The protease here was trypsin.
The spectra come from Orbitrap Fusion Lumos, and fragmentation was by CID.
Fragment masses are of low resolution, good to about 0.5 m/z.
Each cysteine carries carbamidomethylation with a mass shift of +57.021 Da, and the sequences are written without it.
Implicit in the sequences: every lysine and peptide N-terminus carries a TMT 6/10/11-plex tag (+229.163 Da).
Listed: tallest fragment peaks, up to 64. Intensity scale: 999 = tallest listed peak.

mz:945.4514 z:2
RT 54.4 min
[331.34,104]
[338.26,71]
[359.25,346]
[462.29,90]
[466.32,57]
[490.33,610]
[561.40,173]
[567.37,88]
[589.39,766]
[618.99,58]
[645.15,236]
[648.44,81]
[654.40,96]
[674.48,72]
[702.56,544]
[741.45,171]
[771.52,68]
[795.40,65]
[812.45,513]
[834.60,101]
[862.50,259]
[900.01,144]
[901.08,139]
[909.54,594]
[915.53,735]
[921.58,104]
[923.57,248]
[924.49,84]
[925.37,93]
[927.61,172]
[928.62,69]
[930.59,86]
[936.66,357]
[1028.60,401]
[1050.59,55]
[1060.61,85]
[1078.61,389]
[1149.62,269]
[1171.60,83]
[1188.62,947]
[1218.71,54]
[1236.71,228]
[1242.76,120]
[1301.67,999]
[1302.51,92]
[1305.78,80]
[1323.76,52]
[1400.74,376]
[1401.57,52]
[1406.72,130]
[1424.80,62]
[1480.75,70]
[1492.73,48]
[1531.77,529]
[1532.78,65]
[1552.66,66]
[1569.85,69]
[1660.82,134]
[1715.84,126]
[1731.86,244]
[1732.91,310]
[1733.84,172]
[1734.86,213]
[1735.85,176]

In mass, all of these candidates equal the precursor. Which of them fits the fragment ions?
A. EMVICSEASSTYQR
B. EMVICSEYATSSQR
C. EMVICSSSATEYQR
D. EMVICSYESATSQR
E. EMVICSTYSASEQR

Answer: A, EMVICSEASSTYQR. Looking at matched b and y ions, we get 21 for A, 13 for B, 13 for C, 11 for D and 12 for E.

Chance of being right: 99%
Peak annotations:
a1+	331.34
b1+	359.25
a2+ or y8-H2O++	462.29
y3+	466.32
b2+	490.33
a3+	561.40
y4+	567.37
b3+	589.39
y5+	654.40
a4+	674.48
b4+	702.56
y6+	741.45
y7-NH3+	795.40
y7+	812.45
a5+	834.60
b5+	862.50
a6+	921.58
y8-H2O+	923.57
parent-H2O++	936.66
y9+	1028.60
a7+	1050.59
b7-H2O+	1060.61
b7+	1078.61
b8+	1149.62
y10-NH3+	1171.60
y10+	1188.62
b9-H2O+	1218.71
b9+	1236.71
y11+	1301.67
y11+ isotope	1302.51
b10-H2O+	1305.78
b10+	1323.76
y12+	1400.74
y12+ isotope	1401.57
b11-H2O+	1406.72
b11+	1424.80
y13+	1531.77
y13+ isotope	1532.78
b12-H2O+	1569.85
b13+	1715.84